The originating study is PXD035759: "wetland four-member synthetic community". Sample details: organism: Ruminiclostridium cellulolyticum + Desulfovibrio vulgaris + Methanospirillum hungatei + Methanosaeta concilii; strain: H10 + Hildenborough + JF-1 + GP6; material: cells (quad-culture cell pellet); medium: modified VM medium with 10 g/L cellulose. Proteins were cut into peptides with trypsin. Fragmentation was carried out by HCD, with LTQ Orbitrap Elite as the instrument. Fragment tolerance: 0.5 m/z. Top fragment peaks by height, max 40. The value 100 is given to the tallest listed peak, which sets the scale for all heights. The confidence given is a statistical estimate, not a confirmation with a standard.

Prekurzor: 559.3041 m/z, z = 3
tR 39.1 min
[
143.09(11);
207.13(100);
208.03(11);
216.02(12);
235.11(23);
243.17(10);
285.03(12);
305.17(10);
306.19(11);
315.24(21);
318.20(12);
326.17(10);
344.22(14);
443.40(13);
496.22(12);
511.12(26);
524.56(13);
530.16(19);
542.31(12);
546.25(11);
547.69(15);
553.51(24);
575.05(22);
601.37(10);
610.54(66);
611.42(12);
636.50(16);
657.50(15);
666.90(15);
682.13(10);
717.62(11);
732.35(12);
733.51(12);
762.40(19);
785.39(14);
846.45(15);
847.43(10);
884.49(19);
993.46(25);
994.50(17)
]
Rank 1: AGNTLATYVQDVKPAK
Reliability: 99%
Modified residues: none
Elemental formula: C74H122N20O24
Precursor error: -2.2 ppm
Share of listed intensity explained: 40%
Protein: SLH domain-containing protein (Ccel_3398, B8I1Q1)
Position in protein: 751-766
Residues whose order the peaks leave open: A1-N3, P14-K16
Ions assigned:
243.17: b3
315.24: y3
326.17: b4-18
344.22: b4
443.40: y4
524.56: y9^2+
542.31: y5
553.51: p-18^3+
575.05: y10^2+
601.37: a7 or y11-18^2+
610.54: y11^2+
657.50: y6
666.90: y12^2+
717.62: y13^2+
785.39: y7
884.49: y8